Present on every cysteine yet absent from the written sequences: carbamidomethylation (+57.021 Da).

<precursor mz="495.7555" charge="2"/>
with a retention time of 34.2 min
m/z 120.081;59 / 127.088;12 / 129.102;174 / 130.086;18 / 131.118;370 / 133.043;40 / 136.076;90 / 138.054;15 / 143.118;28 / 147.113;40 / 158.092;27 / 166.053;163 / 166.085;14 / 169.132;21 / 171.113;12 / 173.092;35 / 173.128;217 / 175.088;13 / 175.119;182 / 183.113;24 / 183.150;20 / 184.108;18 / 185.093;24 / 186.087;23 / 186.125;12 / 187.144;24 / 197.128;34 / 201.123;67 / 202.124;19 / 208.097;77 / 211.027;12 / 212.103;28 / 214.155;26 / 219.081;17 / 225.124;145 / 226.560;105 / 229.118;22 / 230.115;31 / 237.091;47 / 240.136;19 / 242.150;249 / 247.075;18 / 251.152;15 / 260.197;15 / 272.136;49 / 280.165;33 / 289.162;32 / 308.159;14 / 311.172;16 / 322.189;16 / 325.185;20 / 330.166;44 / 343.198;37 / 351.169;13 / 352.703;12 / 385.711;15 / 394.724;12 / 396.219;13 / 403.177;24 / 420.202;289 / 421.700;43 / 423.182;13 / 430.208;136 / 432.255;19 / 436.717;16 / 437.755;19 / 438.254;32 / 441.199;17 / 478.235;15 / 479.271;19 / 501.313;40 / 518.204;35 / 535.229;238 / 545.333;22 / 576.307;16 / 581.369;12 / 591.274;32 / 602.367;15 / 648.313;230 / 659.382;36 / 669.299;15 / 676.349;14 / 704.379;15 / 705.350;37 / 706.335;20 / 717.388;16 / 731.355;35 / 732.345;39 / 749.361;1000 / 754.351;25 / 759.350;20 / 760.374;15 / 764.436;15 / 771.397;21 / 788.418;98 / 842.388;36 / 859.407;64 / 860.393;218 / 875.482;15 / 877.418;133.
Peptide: IQTLDMNR (99%)
Molecular formula: C40H71N13O14S; Monoisotopic mass: 989.4964 Da; Error: +0.0 ppm; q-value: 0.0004; Source protein: Rad50/SbcC-type AAA domain-containing protein (Ferpe_1043, H9UCA7); Measured neutral mass: 989.496 Da
Annotation: 175.12 y1, 289.16 y2, 420.20 y3, 535.23 y4, 648.31 y5, 749.36 y6, 877.42 y7, 242.15 b2, 343.20 b3, 158.09 y1-NH3, 272.14 y2-NH3, 403.18 y3-NH3, 518.20 y4-NH3, 731.36 y6-H2O, 859.41 y7-H2O, 860.39 y7-NH3, 430.21 y7-H2O++, 225.12 b2-NH3, 325.19 b3-H2O, 214.16 a2, 201.12 int LD-CO, 212.10 int QT-H2O, 219.08 int DM-CO, 229.12 int LD, 230.12 int QT, 247.08 int DM, 330.17 int TLD, 202.12 int LD-CO isotope

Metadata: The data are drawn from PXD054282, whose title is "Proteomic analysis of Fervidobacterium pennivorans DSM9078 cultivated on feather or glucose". Origin (species): Fervidobacterium pennivorans DSM 9078. Sample details: strain: DSM 9078; genome: CP003260. For digestion, trypsin was used. MS/MS acquired on Orbitrap Exploris 480.